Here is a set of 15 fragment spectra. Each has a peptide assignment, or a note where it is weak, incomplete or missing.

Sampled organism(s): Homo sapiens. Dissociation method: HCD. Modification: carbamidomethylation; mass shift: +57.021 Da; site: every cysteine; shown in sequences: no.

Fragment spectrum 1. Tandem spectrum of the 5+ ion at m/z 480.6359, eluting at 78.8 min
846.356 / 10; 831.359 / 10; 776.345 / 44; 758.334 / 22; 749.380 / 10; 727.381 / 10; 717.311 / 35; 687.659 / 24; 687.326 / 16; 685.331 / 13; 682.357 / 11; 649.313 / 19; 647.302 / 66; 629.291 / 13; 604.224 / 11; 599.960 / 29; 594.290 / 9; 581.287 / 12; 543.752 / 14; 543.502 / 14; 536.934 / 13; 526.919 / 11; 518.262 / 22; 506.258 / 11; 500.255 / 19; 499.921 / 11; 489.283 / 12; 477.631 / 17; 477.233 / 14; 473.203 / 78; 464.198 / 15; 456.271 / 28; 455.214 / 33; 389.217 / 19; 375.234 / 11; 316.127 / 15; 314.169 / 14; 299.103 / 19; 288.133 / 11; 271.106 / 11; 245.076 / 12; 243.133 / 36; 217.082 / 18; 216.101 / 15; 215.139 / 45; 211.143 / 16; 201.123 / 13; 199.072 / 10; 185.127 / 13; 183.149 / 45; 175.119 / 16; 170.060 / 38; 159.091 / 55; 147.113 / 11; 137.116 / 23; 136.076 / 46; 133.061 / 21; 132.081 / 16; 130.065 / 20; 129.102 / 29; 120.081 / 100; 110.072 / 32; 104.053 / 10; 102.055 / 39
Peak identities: 175.119 -> y1 | 375.234 -> y3 | 489.283 -> y4 | 727.381 -> y6 | 243.133 -> y6+++ | 506.258 -> y8++ | 685.331 -> y11++ | 749.380 -> y12++ | 499.921 -> y12+++ | 599.960 -> y15+++ | 687.326 -> y17+++ | 211.143 -> b2 | 455.214 -> b4 | 183.149 -> a2 | 477.233 -> p-NH3^5 | 102.055 -> immonium E | 110.072 -> immonium H | 120.081 -> immonium F | 500.255 -> y12+++ isotope | 687.659 -> y17+++ isotope
Proposed peptide: PLEDFGNEKTQEHFTHNTVR (prob. 99%)
Observed mass: 2398.143 Da

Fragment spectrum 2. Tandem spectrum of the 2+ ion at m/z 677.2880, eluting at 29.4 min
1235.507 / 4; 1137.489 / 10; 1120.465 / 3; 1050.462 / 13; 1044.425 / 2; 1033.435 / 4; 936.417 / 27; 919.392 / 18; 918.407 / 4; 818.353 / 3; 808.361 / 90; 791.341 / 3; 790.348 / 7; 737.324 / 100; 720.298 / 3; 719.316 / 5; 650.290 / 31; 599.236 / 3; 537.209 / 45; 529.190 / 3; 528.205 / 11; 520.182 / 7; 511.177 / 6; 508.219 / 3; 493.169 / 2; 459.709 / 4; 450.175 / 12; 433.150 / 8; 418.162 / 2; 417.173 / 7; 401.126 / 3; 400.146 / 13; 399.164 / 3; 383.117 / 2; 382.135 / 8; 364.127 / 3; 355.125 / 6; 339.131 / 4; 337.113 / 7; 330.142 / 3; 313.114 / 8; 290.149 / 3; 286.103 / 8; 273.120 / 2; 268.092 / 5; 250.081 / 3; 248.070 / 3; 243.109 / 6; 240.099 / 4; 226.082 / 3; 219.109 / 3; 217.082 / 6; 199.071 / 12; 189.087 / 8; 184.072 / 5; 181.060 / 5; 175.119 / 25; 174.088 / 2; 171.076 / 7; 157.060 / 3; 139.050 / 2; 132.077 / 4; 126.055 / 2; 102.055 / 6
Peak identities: 175.119 -> y1 | 290.149 -> y2 | 450.175 -> y3 | 537.209 -> y4 | 650.290 -> y5 | 737.324 -> y6 | 808.361 -> y7 | 936.417 -> y8 | 1050.462 -> y9 | 1137.489 -> y10 | 217.082 -> b2 | 418.162 -> b4 | 273.120 -> y2-NH3 | 433.150 -> y3-NH3 | 520.182 -> y4-NH3 | 719.316 -> y6-H2O | 720.298 -> y6-NH3 | 790.348 -> y7-H2O | 791.341 -> y7-NH3 | 918.407 -> y8-H2O | 919.392 -> y8-NH3 | 459.709 -> y8-H2O++ | 1033.435 -> y9-NH3 | 1120.465 -> y10-NH3 | 199.071 -> b2-H2O | 286.103 -> b3-H2O | 400.146 -> b4-H2O | 401.126 -> b4-NH3 | 528.205 -> b5-H2O | 529.190 -> b5-NH3 | 599.236 -> b6-H2O | 102.055 -> a1 | 189.087 -> a2 | 243.109 -> internal NQ | 248.070 -> internal SC | 330.142 -> internal SNQ | 417.173 -> internal SSNQ
Proposed peptide: ESSNQASLSCDR (prob. 99%)
Observed mass: 1352.561 Da

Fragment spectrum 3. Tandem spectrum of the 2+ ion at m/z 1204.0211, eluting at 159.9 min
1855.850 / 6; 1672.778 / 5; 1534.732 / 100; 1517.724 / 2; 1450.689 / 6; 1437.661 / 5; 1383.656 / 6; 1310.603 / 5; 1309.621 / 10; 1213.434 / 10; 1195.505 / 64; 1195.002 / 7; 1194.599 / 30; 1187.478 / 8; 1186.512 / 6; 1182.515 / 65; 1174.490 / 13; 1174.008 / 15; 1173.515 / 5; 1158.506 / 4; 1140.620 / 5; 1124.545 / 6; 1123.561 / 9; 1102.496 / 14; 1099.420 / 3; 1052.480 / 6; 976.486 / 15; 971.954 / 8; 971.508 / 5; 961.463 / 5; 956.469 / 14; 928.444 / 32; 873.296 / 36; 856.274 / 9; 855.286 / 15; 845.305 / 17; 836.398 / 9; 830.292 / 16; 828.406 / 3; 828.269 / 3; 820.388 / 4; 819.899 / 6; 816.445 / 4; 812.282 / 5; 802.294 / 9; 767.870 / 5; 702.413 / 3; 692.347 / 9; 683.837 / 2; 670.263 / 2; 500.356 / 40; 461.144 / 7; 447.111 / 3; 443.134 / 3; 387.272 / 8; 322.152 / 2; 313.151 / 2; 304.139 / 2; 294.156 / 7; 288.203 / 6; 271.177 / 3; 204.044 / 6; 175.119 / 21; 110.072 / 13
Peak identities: 175.119 -> y1 | 288.203 -> y2 | 387.272 -> y3 | 500.356 -> y4 | 702.413 -> y6 | 976.486 -> y8 | 1123.561 -> y9 | 1194.599 -> y10 | 1309.621 -> y11 | 1534.732 -> y13 | 767.870 -> y13++ | 836.398 -> y14++ | 928.444 -> y16++ | 971.954 -> y17++ | 1102.496 -> y19++ | 204.044 -> b1 | 873.296 -> b7 | 1213.434 -> b10 | 271.177 -> y2-NH3 | 447.111 -> b3-H2O | 855.286 -> b7-H2O | 845.305 -> a7 | 1195.002 -> p-H2O++ | 1195.505 -> p-NH3++ | 304.139 -> internal PSH-H2O | 322.152 -> internal PSH | 110.072 -> immonium H
Proposed peptide: (carb)-CTCSPSHPQDAFCNSDIVIR (prob. 99%)
Observed mass: 2406.028 Da

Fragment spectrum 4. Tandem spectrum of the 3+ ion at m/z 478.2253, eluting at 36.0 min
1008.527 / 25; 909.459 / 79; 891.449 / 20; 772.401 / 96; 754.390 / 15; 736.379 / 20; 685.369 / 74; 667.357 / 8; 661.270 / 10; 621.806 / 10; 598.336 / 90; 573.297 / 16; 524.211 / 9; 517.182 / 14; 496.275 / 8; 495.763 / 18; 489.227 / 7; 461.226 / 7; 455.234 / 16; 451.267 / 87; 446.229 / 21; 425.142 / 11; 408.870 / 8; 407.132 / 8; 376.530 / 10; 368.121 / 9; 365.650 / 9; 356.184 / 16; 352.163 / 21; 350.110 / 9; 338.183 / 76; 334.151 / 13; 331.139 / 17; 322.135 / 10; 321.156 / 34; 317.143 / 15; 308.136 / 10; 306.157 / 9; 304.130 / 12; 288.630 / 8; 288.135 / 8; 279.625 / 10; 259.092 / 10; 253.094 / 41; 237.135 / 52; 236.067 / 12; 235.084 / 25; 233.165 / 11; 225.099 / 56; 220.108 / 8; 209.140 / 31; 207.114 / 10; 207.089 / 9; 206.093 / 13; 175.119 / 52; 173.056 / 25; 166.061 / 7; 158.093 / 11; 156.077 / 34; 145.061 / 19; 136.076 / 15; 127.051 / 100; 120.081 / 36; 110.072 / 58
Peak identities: 175.119 -> y1 | 338.183 -> y2 | 451.267 -> y3 | 598.336 -> y4 | 685.369 -> y5 | 772.401 -> y6 | 909.459 -> y7 | 455.234 -> y7++ | 1008.527 -> y8 | 573.297 -> y9++ | 173.056 -> b2 | 425.142 -> b4 | 524.211 -> b5 | 661.270 -> b6 | 331.139 -> b6++ | 158.093 -> y1-NH3 | 321.156 -> y2-NH3 | 667.357 -> y5-H2O | 754.390 -> y6-H2O | 891.449 -> y7-H2O | 446.229 -> y7-H2O++ | 495.763 -> y8-H2O++ | 621.806 -> y10-H2O++ | 407.132 -> b4-H2O | 322.135 -> b6-H2O++ | 365.650 -> b7-H2O++ | 145.061 -> a2 | 207.089 -> internal HS-H2O | 209.140 -> internal HV-CO | 225.099 -> internal HS | 237.135 -> internal HV | 253.094 -> internal N(deam)H | 352.163 -> internal N(deam)HV | 368.121 -> internal DN(deam)H | 461.226 -> internal HVHS | 110.072 -> immonium H | 120.081 -> immonium F | 136.076 -> immonium Y
Proposed peptide: GDN(deam)HVHSSFIYR (prob. 99%)
Observed mass: 1431.654 Da

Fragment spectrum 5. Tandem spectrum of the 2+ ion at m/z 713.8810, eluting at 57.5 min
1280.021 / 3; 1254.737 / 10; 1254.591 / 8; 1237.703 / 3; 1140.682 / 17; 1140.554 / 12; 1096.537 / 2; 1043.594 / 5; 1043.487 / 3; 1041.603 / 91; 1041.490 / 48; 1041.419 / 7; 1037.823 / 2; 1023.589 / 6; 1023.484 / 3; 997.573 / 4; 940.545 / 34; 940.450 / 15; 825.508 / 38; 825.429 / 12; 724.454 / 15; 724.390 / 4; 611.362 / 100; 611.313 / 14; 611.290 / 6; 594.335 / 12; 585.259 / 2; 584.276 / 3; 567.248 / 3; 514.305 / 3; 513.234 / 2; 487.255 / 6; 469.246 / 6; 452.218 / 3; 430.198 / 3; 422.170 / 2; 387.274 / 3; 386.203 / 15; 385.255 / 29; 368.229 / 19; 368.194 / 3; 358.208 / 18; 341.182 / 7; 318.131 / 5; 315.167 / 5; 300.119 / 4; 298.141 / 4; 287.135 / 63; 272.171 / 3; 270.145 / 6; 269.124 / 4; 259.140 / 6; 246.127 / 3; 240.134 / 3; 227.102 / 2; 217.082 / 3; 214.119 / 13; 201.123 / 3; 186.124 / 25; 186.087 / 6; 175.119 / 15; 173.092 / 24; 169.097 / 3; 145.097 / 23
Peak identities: 175.119 -> y1 | 385.255 -> y3 | 514.305 -> y4 | 173.092 -> b2 | 287.135 -> b3 | 386.203 -> b4 | 487.255 -> b5 | 368.229 -> y3-NH3 | 269.124 -> b3-H2O | 368.194 -> b4-H2O | 469.246 -> b5-H2O | 585.259 -> b6-NH3 | 145.097 -> a2 | 259.140 -> a3 | 358.208 -> a4 | 186.087 -> internal AN | 186.124 -> internal NV-CO | 201.123 -> internal VT | 214.119 -> internal NV | 217.082 -> internal TD | 227.102 -> internal PE | 300.119 -> internal TDT-H2O | 315.167 -> internal NVT | 318.131 -> internal TDT
Proposed peptide: TANVTDTIPEPLR (prob. 99%)
Observed mass: 1425.747 Da

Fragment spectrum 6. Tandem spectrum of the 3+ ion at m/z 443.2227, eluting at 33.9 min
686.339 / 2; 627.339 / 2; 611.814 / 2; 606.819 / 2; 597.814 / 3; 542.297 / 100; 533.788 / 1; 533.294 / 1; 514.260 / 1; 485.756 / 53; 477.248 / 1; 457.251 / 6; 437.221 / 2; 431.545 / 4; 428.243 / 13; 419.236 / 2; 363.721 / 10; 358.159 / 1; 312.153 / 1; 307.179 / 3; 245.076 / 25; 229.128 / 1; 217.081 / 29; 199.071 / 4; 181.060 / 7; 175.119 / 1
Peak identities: 175.119 -> y1 | 457.251 -> y4 | 229.128 -> y4++ | 307.179 -> y5++ | 363.721 -> y6++ | 428.243 -> y7++ | 485.756 -> y8++ | 542.297 -> y9++ | 606.819 -> y10++ | 245.076 -> b2 | 358.159 -> b3 | 419.236 -> y7-H2O++ | 533.294 -> y9-H2O++ | 533.788 -> y9-NH3++ | 597.814 -> y10-H2O++ | 217.081 -> a2 | 437.221 -> p-H2O+++ | 514.260 -> internal DELR
Proposed peptide: DELDELRPGQR (prob. 99%)
Observed mass: 1326.646 Da

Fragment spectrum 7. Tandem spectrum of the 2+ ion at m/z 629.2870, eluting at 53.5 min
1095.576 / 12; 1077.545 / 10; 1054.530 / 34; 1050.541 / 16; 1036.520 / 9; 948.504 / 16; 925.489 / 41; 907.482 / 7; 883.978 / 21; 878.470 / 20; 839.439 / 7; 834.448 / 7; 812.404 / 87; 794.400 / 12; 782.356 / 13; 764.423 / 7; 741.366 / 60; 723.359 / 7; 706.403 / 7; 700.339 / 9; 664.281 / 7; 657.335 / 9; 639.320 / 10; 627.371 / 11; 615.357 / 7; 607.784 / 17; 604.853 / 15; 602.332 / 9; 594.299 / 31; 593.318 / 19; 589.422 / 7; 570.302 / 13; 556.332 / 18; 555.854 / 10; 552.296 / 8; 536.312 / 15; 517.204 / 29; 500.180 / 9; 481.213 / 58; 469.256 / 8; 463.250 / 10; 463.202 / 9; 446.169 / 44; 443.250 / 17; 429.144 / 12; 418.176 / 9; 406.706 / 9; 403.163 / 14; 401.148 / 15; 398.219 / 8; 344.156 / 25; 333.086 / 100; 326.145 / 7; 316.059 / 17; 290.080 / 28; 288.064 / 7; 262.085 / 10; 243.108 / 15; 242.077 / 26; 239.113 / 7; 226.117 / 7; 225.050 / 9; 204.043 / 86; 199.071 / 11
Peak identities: 243.108 -> y2 | 344.156 -> y3 | 481.213 -> y4 | 594.299 -> y5 | 741.366 -> y6 | 812.404 -> y7 | 406.706 -> y7++ | 925.489 -> y8 | 463.250 -> y8++ | 1054.530 -> y9 | 204.043 -> b1 | 333.086 -> b2 | 446.169 -> b3 | 517.204 -> b4 | 664.281 -> b5 | 326.145 -> y3-H2O | 463.202 -> y4-H2O | 723.359 -> y6-H2O | 794.400 -> y7-H2O | 907.482 -> y8-H2O | 1036.520 -> y9-H2O | 418.176 -> a3 | 239.113 -> internal HT | 398.219 -> internal FLH | 469.256 -> internal AFLH
Proposed peptide: (carb)-CELAFLHTSH (prob. 99%)
Observed mass: 1256.559 Da

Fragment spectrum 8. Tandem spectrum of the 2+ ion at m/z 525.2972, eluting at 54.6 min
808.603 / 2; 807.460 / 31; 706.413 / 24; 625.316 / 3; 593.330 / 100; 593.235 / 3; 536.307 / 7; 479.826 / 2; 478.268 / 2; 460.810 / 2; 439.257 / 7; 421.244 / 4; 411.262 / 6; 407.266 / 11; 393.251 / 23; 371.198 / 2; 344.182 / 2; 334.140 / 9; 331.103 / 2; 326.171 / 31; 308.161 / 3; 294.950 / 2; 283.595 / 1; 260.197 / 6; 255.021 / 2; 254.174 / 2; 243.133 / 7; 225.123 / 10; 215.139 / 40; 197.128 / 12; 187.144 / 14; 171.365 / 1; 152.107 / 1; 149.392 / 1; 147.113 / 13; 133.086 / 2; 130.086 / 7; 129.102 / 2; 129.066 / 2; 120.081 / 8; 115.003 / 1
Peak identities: 147.113 -> y1 | 260.197 -> y2 | 407.266 -> y3 | 536.307 -> y4 | 593.330 -> y5 | 706.413 -> y6 | 807.460 -> y7 | 243.133 -> b2 | 344.182 -> b3 | 129.102 -> y1-H2O | 130.086 -> y1-NH3 | 225.123 -> b2-H2O | 326.171 -> b3-H2O | 439.257 -> b4-H2O | 625.316 -> b6-H2O | 215.139 -> a2 | 334.140 -> internal GEF | 120.081 -> immonium F
Proposed peptide: ELTLGEFLK (prob. 99%)
Observed mass: 1048.580 Da

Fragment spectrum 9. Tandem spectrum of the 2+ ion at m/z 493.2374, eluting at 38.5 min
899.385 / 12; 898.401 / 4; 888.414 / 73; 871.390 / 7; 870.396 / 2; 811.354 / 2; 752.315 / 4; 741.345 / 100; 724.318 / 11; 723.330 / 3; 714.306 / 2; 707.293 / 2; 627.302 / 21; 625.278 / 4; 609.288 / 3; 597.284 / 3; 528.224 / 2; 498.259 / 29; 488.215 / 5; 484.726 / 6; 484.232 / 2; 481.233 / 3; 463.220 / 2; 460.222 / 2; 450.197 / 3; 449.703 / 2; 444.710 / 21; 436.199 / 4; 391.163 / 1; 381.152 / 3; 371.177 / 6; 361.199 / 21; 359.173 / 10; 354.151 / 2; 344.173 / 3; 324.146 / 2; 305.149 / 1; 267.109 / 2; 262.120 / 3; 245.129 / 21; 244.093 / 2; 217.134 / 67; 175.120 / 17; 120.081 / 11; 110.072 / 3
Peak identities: 175.120 -> y1 | 361.199 -> y2 | 498.259 -> y3 | 627.302 -> y4 | 741.345 -> y5 | 371.177 -> y5++ | 888.414 -> y6 | 444.710 -> y6++ | 245.129 -> b2 | 359.173 -> b3 | 488.215 -> b4 | 625.278 -> b5 | 811.354 -> b6 | 344.173 -> y2-NH3 | 481.233 -> y3-NH3 | 609.288 -> y4-H2O | 305.149 -> y4-H2O++ | 723.330 -> y5-H2O | 724.318 -> y5-NH3 | 870.396 -> y6-H2O | 871.390 -> y6-NH3 | 436.199 -> y6-NH3++ | 217.134 -> a2 | 460.222 -> a4 | 597.284 -> a5 | 484.232 -> p-H2O++ | 484.726 -> p-NH3++ | 244.093 -> internal NE | 262.120 -> internal FN | 267.109 -> internal EH | 324.146 -> internal HW | 381.152 -> internal NEH | 391.163 -> internal FNE | 528.224 -> internal FNEH | 110.072 -> immonium H | 120.081 -> immonium F
Proposed peptide: PFNEHWR (prob. 99%)
Observed mass: 984.460 Da

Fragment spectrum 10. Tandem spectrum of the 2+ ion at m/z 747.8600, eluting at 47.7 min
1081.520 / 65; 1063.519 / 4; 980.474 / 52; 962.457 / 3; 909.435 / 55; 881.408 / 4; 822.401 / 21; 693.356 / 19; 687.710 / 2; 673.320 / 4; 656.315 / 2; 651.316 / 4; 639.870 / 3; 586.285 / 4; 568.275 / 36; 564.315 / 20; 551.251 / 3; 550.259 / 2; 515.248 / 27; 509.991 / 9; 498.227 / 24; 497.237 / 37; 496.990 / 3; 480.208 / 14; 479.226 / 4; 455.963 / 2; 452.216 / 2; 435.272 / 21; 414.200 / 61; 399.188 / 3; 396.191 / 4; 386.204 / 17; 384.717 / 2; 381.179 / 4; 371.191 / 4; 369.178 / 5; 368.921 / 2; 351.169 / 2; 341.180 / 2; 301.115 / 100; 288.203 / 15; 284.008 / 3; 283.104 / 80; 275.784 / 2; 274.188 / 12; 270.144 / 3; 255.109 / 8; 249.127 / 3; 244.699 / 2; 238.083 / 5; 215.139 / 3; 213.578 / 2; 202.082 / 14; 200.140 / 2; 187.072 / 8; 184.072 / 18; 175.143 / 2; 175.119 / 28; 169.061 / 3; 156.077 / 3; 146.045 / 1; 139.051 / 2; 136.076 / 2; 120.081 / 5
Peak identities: 175.119 -> y1 | 288.203 -> y2 | 435.272 -> y3 | 564.315 -> y4 | 693.356 -> y5 | 822.401 -> y6 | 909.435 -> y7 | 980.474 -> y8 | 1081.520 -> y9 | 187.072 -> b2 | 301.115 -> b3 | 414.200 -> b4 | 515.248 -> b5 | 586.285 -> b6 | 673.320 -> b7 | 962.457 -> y8-H2O | 169.061 -> b2-H2O | 283.104 -> b3-H2O | 396.191 -> b4-H2O | 497.237 -> b5-H2O | 568.275 -> b6-H2O | 386.204 -> a4 | 184.072 -> internal SN-H2O | 202.082 -> internal SN | 215.139 -> internal LT | 120.081 -> immonium F
Proposed peptide: (ac)-GSNLTASEEEFLR (prob. 99%)
Observed mass: 1493.705 Da

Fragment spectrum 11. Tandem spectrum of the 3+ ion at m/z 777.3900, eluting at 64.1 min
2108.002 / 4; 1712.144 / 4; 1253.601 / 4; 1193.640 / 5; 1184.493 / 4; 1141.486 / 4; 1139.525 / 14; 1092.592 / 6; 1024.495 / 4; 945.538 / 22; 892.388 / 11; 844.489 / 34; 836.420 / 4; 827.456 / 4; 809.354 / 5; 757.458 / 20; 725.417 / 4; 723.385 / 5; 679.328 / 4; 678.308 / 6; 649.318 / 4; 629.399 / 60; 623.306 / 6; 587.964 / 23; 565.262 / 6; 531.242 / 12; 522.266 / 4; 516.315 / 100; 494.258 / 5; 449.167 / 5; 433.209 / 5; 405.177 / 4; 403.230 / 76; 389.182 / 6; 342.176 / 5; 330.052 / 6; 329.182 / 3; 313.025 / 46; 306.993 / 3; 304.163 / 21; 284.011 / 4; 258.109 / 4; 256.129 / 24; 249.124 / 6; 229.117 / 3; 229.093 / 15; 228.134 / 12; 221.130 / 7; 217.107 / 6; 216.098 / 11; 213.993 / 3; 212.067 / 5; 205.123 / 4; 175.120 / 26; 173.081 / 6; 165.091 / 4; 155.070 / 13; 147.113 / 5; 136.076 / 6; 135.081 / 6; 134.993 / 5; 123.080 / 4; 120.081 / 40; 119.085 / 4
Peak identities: 175.120 -> y1 | 304.163 -> y2 | 403.230 -> y3 | 516.315 -> y4 | 629.399 -> y5 | 757.458 -> y6 | 844.489 -> y7 | 945.538 -> y8 | 827.456 -> y7-NH3 | 216.098 -> internal SQ | 221.130 -> internal TF-CO | 228.134 -> internal VQ | 229.117 -> internal VE | 249.124 -> internal TF | 258.109 -> internal QE | 329.182 -> internal SQL | 405.177 -> internal QEF | 120.081 -> immonium F
Proposed peptide: (carb)-QRSSVQEFMTFTSQLIVER via the M+1 peak (prob. 80%)
Observed mass: 2329.148 Da (M+1 peak)

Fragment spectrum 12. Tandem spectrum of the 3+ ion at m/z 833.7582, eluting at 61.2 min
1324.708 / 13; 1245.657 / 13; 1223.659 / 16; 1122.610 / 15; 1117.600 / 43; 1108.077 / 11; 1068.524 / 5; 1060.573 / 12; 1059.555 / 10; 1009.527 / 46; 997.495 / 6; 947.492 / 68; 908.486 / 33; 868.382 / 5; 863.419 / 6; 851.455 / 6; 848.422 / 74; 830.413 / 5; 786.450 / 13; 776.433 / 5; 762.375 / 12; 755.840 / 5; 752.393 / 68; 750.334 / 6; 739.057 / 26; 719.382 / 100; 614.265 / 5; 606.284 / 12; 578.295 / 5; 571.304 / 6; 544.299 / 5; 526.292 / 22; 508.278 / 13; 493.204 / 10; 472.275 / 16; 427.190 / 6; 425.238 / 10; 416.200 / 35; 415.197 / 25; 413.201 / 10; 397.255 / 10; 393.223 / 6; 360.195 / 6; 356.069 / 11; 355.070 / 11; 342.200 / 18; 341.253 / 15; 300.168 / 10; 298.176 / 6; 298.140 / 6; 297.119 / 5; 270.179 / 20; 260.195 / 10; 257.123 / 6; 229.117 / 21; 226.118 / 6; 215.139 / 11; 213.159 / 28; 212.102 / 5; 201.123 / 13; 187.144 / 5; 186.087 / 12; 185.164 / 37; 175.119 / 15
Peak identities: 175.119 -> y1 | 393.223 -> y3 | 719.382 -> y6 | 360.195 -> y6++ | 848.422 -> y7 | 947.492 -> y8 | 1060.573 -> y9 | 1117.600 -> y10 | 1245.657 -> y11 | 213.159 -> b2 | 270.179 -> b3 | 571.304 -> b6 | 997.495 -> b10 | 1068.524 -> b11 | 830.413 -> y7-H2O | 416.200 -> y7-NH3++ | 185.164 -> a2 | 186.087 -> internal GQ | 201.123 -> internal VE-CO | 212.102 -> internal PN | 229.117 -> internal VE | 257.123 -> internal QQ | 342.200 -> internal LVE | 427.190 -> internal PNSQ
Proposed peptide: LVGVSDPNSQAGQQGLVEPTQFAR via the M+1 peak (prob. 90%)
Observed mass: 2498.253 Da (M+1 peak)

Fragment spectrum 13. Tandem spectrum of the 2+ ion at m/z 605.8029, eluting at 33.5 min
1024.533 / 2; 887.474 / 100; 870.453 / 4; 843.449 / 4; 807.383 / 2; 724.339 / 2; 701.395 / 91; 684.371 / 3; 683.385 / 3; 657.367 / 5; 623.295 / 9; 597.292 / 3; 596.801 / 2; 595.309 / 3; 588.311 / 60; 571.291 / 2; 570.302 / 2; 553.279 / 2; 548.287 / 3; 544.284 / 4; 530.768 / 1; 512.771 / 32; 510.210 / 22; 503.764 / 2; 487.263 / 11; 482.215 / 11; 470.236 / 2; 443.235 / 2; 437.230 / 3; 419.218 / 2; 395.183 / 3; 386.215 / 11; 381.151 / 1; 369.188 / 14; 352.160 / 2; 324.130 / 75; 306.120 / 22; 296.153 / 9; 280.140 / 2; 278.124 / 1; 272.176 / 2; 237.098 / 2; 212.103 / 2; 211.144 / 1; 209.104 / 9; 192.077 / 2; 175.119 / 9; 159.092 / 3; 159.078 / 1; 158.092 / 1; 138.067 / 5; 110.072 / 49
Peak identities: 175.119 -> y1 | 386.215 -> y3 | 487.263 -> y4 | 588.311 -> y5 | 701.395 -> y6 | 887.474 -> y7 | 1024.533 -> y8 | 512.771 -> y8++ | 548.287 -> y9++ | 324.130 -> b3 | 510.210 -> b4 | 623.295 -> b5 | 724.339 -> b6 | 158.092 -> y1-NH3 | 369.188 -> y3-NH3 | 470.236 -> y4-NH3 | 570.302 -> y5-H2O | 683.385 -> y6-H2O | 684.371 -> y6-NH3 | 870.453 -> y7-NH3 | 503.764 -> y8-H2O++ | 306.120 -> b3-H2O | 807.383 -> b7-H2O | 159.078 -> a2 | 482.215 -> a4 | 596.801 -> p-H2O++ | 597.292 -> p-NH3++ | 209.104 -> internal AH | 212.103 -> internal PN | 395.183 -> internal AHW | 437.230 -> internal HWI | 110.072 -> immonium H | 159.092 -> immonium W
Proposed peptide: DAHWITTPNR (prob. 99%)
Observed mass: 1209.591 Da

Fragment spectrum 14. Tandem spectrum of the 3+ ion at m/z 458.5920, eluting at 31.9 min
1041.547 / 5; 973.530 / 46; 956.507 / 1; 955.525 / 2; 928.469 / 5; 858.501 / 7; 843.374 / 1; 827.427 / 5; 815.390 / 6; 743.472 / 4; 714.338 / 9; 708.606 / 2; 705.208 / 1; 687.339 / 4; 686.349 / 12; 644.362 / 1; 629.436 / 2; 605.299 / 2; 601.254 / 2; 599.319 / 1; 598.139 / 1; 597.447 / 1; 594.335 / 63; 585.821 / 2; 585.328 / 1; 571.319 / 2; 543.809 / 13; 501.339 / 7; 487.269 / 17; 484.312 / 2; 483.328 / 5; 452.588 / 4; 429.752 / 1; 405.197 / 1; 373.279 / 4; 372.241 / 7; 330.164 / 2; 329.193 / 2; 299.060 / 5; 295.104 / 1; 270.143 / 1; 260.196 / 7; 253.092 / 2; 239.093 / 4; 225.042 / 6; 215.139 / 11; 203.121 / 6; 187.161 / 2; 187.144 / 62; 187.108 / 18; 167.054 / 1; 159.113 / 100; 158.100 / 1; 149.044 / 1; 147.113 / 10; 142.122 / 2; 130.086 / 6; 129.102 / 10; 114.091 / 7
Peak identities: 147.113 -> y1 | 260.196 -> y2 | 373.279 -> y3 | 187.144 -> y3++ | 501.339 -> y4 | 629.436 -> y5 | 743.472 -> y6 | 372.241 -> y6++ | 858.501 -> y7 | 429.752 -> y7++ | 973.530 -> y8 | 487.269 -> y8++ | 543.809 -> y9++ | 594.335 -> y10++ | 187.108 -> b2 | 129.102 -> y1-H2O | 130.086 -> y1-NH3 | 483.328 -> y4-H2O | 484.312 -> y4-NH3 | 955.525 -> y8-H2O | 956.507 -> y8-NH3 | 585.328 -> y10-H2O++ | 585.821 -> y10-NH3++ | 270.143 -> b3-H2O | 159.113 -> a2 | 452.588 -> p-H2O+++ | 215.139 -> internal TI | 330.164 -> internal TID
Proposed peptide: SVTIDDNKQILK (prob. 99%)
Observed mass: 1372.754 Da

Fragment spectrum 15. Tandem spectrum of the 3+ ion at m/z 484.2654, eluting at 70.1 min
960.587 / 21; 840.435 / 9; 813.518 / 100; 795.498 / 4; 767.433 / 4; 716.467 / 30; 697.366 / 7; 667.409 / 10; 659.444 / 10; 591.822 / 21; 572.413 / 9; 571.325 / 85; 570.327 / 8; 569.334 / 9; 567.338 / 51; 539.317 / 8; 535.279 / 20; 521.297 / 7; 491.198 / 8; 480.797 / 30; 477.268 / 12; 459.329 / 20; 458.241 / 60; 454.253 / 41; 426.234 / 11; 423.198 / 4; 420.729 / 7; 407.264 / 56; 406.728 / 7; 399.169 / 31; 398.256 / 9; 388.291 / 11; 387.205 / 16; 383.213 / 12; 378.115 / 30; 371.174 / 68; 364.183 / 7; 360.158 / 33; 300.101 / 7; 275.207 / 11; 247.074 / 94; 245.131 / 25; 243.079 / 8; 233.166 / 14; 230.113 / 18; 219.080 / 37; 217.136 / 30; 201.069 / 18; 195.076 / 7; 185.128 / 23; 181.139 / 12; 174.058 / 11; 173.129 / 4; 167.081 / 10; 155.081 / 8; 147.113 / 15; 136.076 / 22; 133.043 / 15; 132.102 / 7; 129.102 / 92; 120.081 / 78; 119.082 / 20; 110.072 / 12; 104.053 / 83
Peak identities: 147.113 -> y1 | 275.207 -> y2 | 388.291 -> y3 | 459.329 -> y4 | 572.413 -> y5 | 659.444 -> y6 | 716.467 -> y7 | 813.518 -> y8 | 407.264 -> y8++ | 960.587 -> y9 | 480.797 -> y9++ | 247.074 -> b2 | 378.115 -> b3 | 491.198 -> b4 | 129.102 -> y1-H2O | 398.256 -> y8-H2O++ | 219.080 -> a2 | 155.081 -> internal PG | 185.128 -> internal IA | 217.136 -> internal ML-CO | 245.131 -> internal ML | 360.158 -> internal DML | 426.234 -> internal PGSIA | 539.317 -> internal PGSIAL | 104.053 -> immonium M | 120.081 -> immonium F
Proposed peptide: MDMLFPGSIALKK (prob. 99%)
Observed mass: 1449.774 Da